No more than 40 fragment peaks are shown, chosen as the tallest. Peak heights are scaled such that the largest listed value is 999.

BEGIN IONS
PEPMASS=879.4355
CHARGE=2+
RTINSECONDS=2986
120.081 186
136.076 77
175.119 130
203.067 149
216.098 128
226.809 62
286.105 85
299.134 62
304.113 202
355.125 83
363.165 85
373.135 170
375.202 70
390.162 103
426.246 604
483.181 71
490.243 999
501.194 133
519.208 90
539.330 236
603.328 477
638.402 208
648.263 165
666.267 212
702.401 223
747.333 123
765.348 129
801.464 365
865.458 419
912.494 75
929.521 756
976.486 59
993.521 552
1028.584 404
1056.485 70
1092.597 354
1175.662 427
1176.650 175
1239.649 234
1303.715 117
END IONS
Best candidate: SDTSQFVQYVLPAM[Oxidation]R (very high)
Modified residues: oxidation on M14
Elemental formula: C77H120N20O25S
Monoisotopic mass: 1756.8454 Da
Backbone bonds with an ion: 10 of 14
Protein match: Glucan endo-1,3-beta-glucosidase, acidic-like (OLEA9_A066957, A0A8S0T8E1)
Location: 128-142
Protein's organism: Olea europaea
Residues whose order the peaks leave open: S1-D2, S4-Q5, P12-M14
Annotated peaks: immonium F at 120.081, immonium Y at 136.076, y1 at 175.119, b2 at 203.067, internal SQ at 216.098, b3-H2O at 286.105, b3 at 304.113, internal SQF at 363.165, b4-H2O at 373.135, internal QFV at 375.202, y4-CH4SO at 426.246, y4 at 490.243, b5-H2O at 501.194, b5 at 519.208, y5-CH4SO at 539.330, y5 at 603.328, y6-CH4SO at 638.402, b6-H2O at 648.263, b6 at 666.267, y6 at 702.401, b7-H2O at 747.333, b7 at 765.348, y7-CH4SO at 801.464, y7 at 865.458, y8-CH4SO at 929.521, y8-NH3 at 976.486, y8 at 993.521, y9-CH4SO at 1028.584, y9 at 1092.597, y10-CH4SO at 1175.662, y10 at 1239.649, y11-CH4SO at 1303.715

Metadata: Organism of origin: Olea europaea subsp. europaea. Conditioned medium centrifuged, filtered (0.45/0.22 µm), lyophilized, TCA/acetone precipitated (or loaded directly), S-Trap trypsin digestion, C18 StageTip cleanup; nanoLC on 50 cm C18, 90 min gradient, Orbitrap Exploris 240 positive DDA top20 HCD. Recorded for this sample: strain: cultivar Galega vulgar, embryogenic line; material: conditioned culture medium (secretome). The enzyme used for digestion was trypsin. Data were collected on Orbitrap Exploris 240.